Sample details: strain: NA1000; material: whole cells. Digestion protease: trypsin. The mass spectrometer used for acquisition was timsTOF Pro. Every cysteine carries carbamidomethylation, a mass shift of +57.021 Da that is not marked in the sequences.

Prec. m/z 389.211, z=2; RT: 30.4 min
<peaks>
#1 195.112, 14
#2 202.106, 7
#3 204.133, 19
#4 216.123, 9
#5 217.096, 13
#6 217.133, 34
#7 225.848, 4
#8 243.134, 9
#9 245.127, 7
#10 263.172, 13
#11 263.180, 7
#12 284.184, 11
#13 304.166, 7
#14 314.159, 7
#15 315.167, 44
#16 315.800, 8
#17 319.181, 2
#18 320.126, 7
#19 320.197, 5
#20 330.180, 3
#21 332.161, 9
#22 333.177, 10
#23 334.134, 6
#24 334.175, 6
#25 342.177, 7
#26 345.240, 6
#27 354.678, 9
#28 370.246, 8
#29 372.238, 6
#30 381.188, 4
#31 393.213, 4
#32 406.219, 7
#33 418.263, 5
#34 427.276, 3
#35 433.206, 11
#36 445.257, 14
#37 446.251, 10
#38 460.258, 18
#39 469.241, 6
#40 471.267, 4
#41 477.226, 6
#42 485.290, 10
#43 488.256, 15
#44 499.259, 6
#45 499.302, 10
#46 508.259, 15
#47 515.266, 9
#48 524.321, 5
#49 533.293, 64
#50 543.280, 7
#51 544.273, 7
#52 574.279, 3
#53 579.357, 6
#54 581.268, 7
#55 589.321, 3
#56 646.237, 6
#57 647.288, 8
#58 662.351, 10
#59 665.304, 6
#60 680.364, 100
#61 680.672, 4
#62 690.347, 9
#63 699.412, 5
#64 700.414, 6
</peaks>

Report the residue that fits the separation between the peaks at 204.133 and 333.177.
The interval measures 129.044 and matches glutamate (E), residue mass 129.043.

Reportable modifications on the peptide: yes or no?
No.

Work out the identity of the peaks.
- 204.133: y2
- 217.133: a2
- 243.134: int(LE)
- 245.127: b2
- 304.166: a3
- 315.167: y3-H2O
- 332.161: b3
- 333.177: y3
- 533.293: y5
- 574.279: b5
- 662.351: y6-H2O
- 680.364: y6

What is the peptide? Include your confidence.
PFSLEGK 90%

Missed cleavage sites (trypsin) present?
No site was missed.

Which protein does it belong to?
2-dehydro-3-deoxy-D-gluconate 5-dehydrogenase (CCNA_01559, A0A0H3C8A2), residues 4 to 10.

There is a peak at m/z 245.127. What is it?
m/z 245.127 = b2; the first 2 residues (PF), charge 1+.

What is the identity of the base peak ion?
The annotation at m/z 680.364 is y6, which stands for the last 6 residues (FSLEGK), charge 1+.